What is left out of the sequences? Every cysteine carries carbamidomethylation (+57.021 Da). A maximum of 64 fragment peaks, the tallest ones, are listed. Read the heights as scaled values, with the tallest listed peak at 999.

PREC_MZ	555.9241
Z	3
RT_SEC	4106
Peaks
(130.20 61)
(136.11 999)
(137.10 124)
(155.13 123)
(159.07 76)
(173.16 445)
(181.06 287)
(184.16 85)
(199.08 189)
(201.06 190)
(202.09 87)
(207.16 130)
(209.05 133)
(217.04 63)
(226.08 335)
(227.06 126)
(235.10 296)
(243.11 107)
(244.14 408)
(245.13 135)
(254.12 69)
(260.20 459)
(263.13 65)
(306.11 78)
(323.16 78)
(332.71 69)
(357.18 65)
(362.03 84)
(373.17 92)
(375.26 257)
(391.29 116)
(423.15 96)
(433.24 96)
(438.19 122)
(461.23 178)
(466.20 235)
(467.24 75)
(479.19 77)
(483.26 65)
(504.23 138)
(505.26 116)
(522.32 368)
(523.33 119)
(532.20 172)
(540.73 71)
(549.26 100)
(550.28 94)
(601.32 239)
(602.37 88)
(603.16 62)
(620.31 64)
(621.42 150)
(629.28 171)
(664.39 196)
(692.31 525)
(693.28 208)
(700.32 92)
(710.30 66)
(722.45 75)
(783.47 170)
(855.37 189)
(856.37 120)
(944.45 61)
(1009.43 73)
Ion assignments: 136.11 [Imm-Y], 692.31 [b6-H2O], 260.20 [y2], 522.32 [y4], 375.26 [y3], 693.28 [b6-H2O isotope], 855.37 [b7-H2O], 461.23 [b4-H2O], 532.20 [b5-H2O], 621.42 [y5], 856.37 [b7-H2O isotope], 479.19 [b4], 722.45 [y6], 710.30 [b6], 357.18 [y3-H2O], 217.04 [a2], 944.45 [b8]
Sequence: EDPHACYATVFDKL [0.99]
Chemical formula: C74H108N18O24S | Monoisotopic mass: 1664.7505 Da | Backbone bonds with an ion: 7 of 13 | Peptide ends: one end was not made by the enzyme

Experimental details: Digestion of the proteins employed trypsin. These are HCD spectra. Expect fragment mass errors of up to 0.5 m/z.